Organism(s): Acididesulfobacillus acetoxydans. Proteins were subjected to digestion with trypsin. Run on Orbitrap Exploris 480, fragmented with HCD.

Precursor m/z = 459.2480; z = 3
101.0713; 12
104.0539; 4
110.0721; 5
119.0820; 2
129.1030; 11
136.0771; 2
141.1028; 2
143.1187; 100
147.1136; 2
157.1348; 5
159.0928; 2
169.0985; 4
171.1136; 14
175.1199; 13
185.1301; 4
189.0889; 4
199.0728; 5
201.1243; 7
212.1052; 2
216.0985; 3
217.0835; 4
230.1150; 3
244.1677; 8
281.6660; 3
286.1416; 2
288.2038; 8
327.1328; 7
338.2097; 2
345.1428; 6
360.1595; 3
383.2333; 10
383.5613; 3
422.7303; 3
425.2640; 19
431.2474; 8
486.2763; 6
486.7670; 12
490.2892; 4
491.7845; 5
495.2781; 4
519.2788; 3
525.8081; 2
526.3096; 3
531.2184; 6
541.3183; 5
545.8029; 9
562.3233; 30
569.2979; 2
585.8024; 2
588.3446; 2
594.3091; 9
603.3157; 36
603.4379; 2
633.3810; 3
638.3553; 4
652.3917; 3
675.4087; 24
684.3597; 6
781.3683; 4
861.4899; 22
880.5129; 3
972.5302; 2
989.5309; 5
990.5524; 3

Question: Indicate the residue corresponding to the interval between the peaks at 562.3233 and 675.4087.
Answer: Gap of 113.0854 observed, consistent with residue mass 113.0841 for leucine or isoleucine (L/I).

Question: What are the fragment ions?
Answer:
- Imm-Q, 101.07
- Imm-H, 110.07
- a2, 143.12
- Imm-W, 159.09
- b2, 171.11
- y1, 175.12
- int. DT-CO, 189.09
- int. DT-H2O, 199.07
- int. TQ-H2O, 212.11
- int. DT, 217.08
- int. TQ, 230.12
- y4^2+, 281.67
- b3, 286.14
- y2, 288.20
- int. DTQ-H2O, 327.13
- y5^2+, 338.21
- int. DTQ, 345.14
- y6-NH3^2+, 422.73
- y3, 425.26
- y6^2+, 431.25
- y7-NH3^2+, 486.77
- y7^2+, 495.28
- y8^2+, 545.80
- y4, 562.32
- y9-H2O^2+, 594.31
- y9^2+, 603.32
- y5, 675.41
- y6, 861.49
- y7-NH3, 972.53

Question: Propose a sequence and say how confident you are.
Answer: GIDTQWLHHIR (99%)

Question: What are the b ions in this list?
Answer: b2 and b3.

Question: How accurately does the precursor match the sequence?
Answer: Taking 459.2458 as the calculated m/z, the error equals +4.7 ppm.